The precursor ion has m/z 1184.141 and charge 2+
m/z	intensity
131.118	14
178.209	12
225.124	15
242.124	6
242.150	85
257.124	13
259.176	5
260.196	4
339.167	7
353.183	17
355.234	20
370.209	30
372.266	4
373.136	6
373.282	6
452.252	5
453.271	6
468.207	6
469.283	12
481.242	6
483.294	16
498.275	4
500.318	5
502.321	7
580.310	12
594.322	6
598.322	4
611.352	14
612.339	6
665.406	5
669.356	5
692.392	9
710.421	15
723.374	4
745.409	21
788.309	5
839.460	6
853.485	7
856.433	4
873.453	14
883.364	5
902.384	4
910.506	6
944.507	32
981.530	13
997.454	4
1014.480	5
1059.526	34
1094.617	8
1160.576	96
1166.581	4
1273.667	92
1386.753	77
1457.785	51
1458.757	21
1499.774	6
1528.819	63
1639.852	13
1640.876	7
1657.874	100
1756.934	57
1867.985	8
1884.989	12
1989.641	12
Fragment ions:
260.196  y2
373.282  y3
502.321  y4
745.409  y6
873.453  y7
944.507  y8
1059.526  y9
1160.576  y10
1273.667  y11
1386.753  y12
1457.785  y13
1528.819  y14
1657.874  y15
1756.934  y16
1884.989  y17
242.150  b2
355.234  b3
483.294  b4
611.352  b5
710.421  b6
839.460  b7
910.506  b8
981.530  b9
1094.617  b10
856.433  y7-NH3
1639.852  y15-H2O
1867.985  y17-NH3
225.124  b2-NH3
594.322  b5-NH3
257.124  int(QQ)
370.209  int(QLQ)
373.136  int(NEE)
Match: LQLQQVEAALLTDAQNEELLK
Estimated confidence: 0.99
PTMs: none | Calculated monoisotopic mass: 2366.2693 Da | Bonds covered: 17 of 20 | Protein match: Survival of motor neuron-related-splicing factor 30 (LOC113496415, A0A7E5VTD4) | Location: 10-30 | Measured neutral mass: 2366.267 Da | Residues whose order the peaks leave open: L1-Q2, N16-E17, L20-K21

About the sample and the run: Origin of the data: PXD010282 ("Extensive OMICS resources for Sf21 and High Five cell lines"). The study covers Spodoptera frugiperda and Trichoplusia ni. Conditions of this sample: strain: High Five; material: cells; extract: tryptic peptides, high pH reversed-phase prefractionated; method: MaxQuant Andromeda peak list, HCD FTMS. Digested with trypsin. The peak lists were processed by MaxQuant, which moves fragments of known charge to their 1+ m/z.